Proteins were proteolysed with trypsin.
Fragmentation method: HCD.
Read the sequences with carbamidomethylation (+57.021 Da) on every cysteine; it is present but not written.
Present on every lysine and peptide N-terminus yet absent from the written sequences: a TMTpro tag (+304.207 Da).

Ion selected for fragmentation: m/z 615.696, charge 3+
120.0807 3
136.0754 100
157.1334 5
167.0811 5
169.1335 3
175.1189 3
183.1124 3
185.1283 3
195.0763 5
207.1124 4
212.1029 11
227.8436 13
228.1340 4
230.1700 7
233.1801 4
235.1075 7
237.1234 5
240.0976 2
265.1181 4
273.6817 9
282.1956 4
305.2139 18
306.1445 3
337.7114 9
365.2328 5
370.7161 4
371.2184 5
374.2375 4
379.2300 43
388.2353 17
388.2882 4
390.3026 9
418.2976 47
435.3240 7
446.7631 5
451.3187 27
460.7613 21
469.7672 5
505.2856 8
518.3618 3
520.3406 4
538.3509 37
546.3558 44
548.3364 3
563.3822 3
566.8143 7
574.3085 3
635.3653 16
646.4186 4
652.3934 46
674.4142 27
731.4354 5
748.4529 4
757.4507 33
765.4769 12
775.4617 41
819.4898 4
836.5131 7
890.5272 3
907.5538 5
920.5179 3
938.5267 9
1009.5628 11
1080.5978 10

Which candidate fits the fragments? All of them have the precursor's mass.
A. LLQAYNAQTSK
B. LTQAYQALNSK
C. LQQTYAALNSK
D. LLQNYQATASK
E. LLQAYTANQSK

C fits best. Count the b and y ions that match: 3 for A, 8 for B, 13 for C, 3 for D and 3 for E.

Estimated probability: 99%
Marked peaks:
136.08,imm Y
418.30,b1
652.39,y3
546.36,b2
775.46,b4
538.35,y2
757.45,b4-H2O
451.32,y1
674.41,b3
305.21,tag ion
635.37,y3-NH3
765.48,y4
1009.56,b6
1080.60,b7
390.30,a1
938.53,b5
836.51,y5
235.11,int(YA)
157.13,int(AL-CO)
907.55,y6
237.12,int(TY-CO)
748.45,y4-NH3
207.11,int(YA-CO)
520.34,y2-H2O
228.13,int(LN)
646.42,a3
265.12,int(TY)
374.24,y4-H2O²⁺
819.49,y5-NH3
185.13,int(AL)
518.36,a2
306.14,int(YAA)
890.53,y6-NH3
920.52,b5-H2O